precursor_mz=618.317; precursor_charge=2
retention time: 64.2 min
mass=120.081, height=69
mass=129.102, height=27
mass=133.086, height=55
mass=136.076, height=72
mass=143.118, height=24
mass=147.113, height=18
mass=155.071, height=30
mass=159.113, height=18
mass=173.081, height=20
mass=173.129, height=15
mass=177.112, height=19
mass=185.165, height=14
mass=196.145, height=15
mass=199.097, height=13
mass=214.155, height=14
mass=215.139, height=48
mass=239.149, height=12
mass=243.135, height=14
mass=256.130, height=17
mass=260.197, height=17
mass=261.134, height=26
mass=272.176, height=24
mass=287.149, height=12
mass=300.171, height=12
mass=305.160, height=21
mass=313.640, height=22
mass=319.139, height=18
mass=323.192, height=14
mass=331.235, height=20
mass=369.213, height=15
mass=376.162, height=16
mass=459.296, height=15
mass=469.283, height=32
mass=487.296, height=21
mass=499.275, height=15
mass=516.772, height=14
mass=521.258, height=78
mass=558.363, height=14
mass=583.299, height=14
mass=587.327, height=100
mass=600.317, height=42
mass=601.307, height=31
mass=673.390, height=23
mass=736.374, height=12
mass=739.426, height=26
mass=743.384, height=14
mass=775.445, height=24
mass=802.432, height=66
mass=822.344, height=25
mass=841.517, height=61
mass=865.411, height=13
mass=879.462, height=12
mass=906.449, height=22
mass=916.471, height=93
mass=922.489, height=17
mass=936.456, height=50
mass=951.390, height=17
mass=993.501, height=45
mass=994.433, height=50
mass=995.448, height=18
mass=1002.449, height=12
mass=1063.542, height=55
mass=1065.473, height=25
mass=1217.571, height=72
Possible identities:
  ATFNEDVQALK 99%
Modified residues: none
Chemical formula: C54H86N14O19
Monoisotopic mass: 1234.6194 Da
Bond coverage: 9 of 10
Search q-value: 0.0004
Source protein: Probable ATP-dependent RNA helicase DDX56 (DDX56, Q9NY93)
Position in protein: 198-208
Taxon: Homo sapiens
Precursor neutral mass: 1234.619 Da
Residues whose order the peaks leave open: A1-T2
Peak annotations: 120.081 = immonium F, 129.102 = y1-H2O, 147.113 = y1, 260.197 = y2, 331.235 = y3, 459.296 = y4, 558.363 = y5, 673.390 = y6, 802.432 = y7, 916.471 = y8, 1063.542 = y9

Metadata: The sample was prepared from Homo sapiens. Sample details: material: primary tumor tissue (colon); clinical group: colorectal adenocarcinoma; extract: HLA class I peptides (W6/32 immunoprecipitation). Data were acquired on peptides that had not been treated with a protease. Analysis was carried out on Orbitrap Ascend.